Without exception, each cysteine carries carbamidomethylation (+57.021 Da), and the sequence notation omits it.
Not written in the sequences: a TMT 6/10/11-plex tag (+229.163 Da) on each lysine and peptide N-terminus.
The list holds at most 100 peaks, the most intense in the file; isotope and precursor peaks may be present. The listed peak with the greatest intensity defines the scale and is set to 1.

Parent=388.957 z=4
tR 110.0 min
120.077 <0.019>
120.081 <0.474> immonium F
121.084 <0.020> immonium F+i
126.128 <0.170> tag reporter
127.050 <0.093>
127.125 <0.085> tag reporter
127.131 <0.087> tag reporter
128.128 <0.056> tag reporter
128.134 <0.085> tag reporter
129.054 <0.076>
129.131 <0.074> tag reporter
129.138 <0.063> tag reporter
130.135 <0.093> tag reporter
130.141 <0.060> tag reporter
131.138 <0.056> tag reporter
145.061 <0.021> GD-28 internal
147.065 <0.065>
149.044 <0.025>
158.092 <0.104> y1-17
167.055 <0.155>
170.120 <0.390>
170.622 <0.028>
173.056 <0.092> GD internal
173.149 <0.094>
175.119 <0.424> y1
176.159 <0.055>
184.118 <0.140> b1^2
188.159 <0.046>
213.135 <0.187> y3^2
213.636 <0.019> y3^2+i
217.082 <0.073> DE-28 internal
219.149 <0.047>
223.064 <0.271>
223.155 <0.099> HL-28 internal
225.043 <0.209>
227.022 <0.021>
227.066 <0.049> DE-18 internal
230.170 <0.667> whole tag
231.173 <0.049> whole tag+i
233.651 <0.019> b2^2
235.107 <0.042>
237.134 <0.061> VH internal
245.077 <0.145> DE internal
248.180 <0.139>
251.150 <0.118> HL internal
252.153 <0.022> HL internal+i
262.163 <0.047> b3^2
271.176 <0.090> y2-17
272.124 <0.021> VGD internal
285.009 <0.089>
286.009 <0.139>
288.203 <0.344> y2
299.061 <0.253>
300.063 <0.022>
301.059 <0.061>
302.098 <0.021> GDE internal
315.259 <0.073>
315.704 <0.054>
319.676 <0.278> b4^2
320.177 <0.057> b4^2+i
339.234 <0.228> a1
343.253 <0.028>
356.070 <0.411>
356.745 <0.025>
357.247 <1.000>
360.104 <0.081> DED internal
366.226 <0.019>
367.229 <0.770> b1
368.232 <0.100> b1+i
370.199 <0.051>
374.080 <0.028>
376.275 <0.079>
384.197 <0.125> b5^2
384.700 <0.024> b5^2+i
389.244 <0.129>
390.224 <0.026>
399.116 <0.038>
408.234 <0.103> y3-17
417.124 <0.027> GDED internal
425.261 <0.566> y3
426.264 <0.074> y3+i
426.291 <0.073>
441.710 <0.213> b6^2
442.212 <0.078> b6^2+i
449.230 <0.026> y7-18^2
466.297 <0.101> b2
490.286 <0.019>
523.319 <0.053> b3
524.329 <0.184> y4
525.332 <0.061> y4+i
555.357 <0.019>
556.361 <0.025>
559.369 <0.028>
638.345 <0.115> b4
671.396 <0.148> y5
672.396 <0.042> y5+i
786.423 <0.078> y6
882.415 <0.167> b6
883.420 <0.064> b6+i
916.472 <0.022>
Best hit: HVGDEDFVHLR (99%)
Modified residues: only the fixed ones; Explained intensity: 64%; Bond coverage: 10 of 10; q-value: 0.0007; Source protein: Cystatin-B (CSTB, P04080); Residues: 58-68; Protein's organism: Homo sapiens; Observed mass: 1551.799 Da; Specificity: one end was not made by the enzyme; Order not fixed by the main ion series: none

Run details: Source species: Homo sapiens. The sample was digested using trypsin. Data were collected with HCD fragmentation on Q Exactive.